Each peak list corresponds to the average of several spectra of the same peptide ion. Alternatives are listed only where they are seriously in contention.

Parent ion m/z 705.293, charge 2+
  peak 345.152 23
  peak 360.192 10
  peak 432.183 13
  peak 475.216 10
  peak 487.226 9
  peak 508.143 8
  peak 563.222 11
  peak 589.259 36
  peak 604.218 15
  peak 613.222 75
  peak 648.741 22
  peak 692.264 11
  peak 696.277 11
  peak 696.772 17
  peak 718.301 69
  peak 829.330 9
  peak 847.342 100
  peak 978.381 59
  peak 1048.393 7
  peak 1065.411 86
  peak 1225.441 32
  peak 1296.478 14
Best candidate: IAC[+57.0215]SMEENDNAR (0.99)
Chemical formula: C53H88N18O23S2
Explained peaks:
- 345.152: b3
- 360.192: y3
- 432.183: b4
- 475.216: y4
- 508.143: internal C[+57.0215]SME
- 563.222: b5
- 589.259: y5
- 604.218: y10-18(2+)
- 613.222: y10(2+)
- 648.741: y11(2+)
- 692.264: b6
- 696.277: p-18(2+)
- 696.772: p-17(2+)
- 718.301: y6
- 829.330: y7-18
- 847.342: y7
- 978.381: y8
- 1048.393: y9-17
- 1065.411: y9
- 1225.441: y10
- 1296.478: y11

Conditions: Organism(s): Zea mays. Precursor fragmentation: CID.